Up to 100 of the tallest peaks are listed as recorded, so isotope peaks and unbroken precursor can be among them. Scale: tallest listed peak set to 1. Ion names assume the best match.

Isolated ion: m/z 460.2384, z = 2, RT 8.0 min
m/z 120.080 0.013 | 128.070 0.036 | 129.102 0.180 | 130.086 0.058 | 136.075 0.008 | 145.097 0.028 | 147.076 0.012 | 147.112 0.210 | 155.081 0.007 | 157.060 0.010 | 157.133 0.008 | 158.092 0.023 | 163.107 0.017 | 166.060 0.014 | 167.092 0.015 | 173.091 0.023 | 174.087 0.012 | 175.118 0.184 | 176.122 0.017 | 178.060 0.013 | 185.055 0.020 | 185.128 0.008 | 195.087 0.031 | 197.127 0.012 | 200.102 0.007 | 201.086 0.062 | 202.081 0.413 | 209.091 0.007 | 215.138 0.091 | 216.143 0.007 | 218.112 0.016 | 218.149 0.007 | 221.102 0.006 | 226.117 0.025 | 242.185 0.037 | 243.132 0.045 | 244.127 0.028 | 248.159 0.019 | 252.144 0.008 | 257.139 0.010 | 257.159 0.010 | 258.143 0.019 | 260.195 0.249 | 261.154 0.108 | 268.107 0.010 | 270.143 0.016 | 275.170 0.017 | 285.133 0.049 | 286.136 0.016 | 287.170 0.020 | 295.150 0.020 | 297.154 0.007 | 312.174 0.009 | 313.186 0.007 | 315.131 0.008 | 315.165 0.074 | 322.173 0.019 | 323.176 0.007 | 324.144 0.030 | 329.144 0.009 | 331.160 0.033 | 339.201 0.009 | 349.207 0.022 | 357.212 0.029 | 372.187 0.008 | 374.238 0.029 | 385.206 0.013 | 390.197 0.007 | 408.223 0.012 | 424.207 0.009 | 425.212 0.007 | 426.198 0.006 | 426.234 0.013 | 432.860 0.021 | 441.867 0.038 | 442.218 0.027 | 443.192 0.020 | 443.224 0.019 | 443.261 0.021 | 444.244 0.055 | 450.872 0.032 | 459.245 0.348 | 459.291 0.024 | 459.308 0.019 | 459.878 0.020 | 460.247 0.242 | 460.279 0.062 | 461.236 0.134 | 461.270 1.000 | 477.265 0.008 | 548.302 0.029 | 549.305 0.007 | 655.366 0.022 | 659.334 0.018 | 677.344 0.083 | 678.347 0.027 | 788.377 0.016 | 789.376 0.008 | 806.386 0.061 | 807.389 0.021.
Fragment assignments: 147.11: y1 +K; 248.16: y2 +T; 349.21: y3 +T; 477.27: y4 +Q; 548.30: y5 +A; 677.34: y6 +E; 806.39: y7 +E; 243.13: b2 +LE; 129.10: y1-H2O; 130.09: y1-NH3; 659.33: y6-H2O; 788.38: y7-H2O; 215.14: a2; 329.14: int(EAQ); 331.16: int(QTT); 216.14: a2 isotope; 549.31: y5 isotope; 678.35: y6 isotope; 789.38: y7-H2O isotope; 807.39: y7 isotope
Best hit: LEEAQTTK [99%]
Modified residues: none
Chemical formula: C38H66N10O16
Monoisotopic mass: 918.4658 Da
Precursor mass error: -3.9 ppm
Source protein: Isoform 3 of Titin (Ttn, A2ASS6-3)
Protein's organism: Mus musculus
Order not shown by the fragments: none

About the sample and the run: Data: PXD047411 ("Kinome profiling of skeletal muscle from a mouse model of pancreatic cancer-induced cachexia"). The sample is from Mus musculus. The sample: strain: C57BL/6J; material: quadriceps muscle; extract: multiplexed kinase inhibitor bead enrichment. The digesting enzyme was trypsin. The fragmentation method was HCD, and the measurements were made on Q Exactive HF.